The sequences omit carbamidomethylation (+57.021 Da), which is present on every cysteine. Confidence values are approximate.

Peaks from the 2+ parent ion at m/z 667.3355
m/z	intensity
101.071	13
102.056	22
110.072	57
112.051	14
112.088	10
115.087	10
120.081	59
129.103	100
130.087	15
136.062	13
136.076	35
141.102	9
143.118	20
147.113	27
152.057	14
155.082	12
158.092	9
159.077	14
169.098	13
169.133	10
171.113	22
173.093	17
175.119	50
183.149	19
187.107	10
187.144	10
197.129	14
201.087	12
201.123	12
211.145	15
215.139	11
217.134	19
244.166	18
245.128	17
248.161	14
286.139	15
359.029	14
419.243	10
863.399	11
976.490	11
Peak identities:
- y1, 147.113
- y2, 248.161
- b2, 171.113
- b3, 286.139
- y1-H2O, 129.103
- y1-NH3, 130.087
- a2, 143.118
- immonium E, 102.056
- immonium F, 120.081
- immonium Y, 136.076
Suggested sequence: IGDEYFTFLTK, fairly confident
Calculated monoisotopic mass: 1332.6602 Da | Precursor error: -2.8 ppm | Matched intensity: 41% | Source protein: T-complex protein 1 subunit gamma (NCU01843, F5HG81) | Residues: 355-365 | Species: Neurospora crassa

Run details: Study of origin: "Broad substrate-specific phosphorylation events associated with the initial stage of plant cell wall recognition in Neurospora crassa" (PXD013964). The sample material stems from Neurospora crassa. The digestion used trypsin. Instrument: Q Exactive.